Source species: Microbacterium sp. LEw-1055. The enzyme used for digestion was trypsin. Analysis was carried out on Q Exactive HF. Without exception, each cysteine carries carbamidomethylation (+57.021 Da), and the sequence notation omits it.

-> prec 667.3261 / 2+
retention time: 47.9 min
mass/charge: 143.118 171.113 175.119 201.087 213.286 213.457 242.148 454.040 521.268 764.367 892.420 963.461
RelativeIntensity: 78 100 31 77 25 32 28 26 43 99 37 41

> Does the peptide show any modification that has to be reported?
No modification to report.

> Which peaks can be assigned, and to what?
b2: 171.113
y7: 764.367
a2: 143.118
internal-AE: 201.087
y5: 521.268
y9: 963.461
y8: 892.420
y1: 175.119
b3: 242.148

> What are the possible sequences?
GLAEAQGWSATSR (prob. 0.99)

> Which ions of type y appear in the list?
y1, y5, y7, y8 and y9.

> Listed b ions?
b2 and b3.

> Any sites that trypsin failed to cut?
No missed sites.

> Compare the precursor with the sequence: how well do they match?
Referenced to the computed m/z of 667.3284, the error is -3.4 ppm.